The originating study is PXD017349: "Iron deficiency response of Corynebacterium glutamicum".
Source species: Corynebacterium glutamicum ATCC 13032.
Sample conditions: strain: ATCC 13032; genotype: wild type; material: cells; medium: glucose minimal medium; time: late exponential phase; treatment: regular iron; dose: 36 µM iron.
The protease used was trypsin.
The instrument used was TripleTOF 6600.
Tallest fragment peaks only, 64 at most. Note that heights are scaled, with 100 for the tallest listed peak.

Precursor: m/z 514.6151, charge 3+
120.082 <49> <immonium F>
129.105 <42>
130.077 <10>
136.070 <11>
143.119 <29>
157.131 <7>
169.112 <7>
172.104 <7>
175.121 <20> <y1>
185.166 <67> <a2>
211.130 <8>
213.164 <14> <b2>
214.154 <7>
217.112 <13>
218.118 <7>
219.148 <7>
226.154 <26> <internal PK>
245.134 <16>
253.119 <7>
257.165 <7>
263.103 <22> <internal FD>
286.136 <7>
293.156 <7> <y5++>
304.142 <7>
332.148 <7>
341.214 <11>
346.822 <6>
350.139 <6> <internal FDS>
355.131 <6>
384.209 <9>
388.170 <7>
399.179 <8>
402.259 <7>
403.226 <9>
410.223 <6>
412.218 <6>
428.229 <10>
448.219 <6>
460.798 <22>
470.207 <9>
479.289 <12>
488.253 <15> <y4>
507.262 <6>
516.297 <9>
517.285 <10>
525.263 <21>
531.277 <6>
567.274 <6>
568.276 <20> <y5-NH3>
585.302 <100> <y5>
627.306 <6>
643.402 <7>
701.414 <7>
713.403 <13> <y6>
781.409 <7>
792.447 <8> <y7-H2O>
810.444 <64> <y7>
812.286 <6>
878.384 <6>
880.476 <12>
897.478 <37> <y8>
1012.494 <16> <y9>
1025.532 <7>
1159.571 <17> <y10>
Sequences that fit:
1. VIAVFDSPKPPSER - 99%
Calculated mass: 1540.8249 Da; Cleavages seen: 9 of 13; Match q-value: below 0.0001; Source protein: 6-phosphogluconolactonase (pgl, Q8NQ61); Residues: 160-173; Neutral mass: 1540.823 Da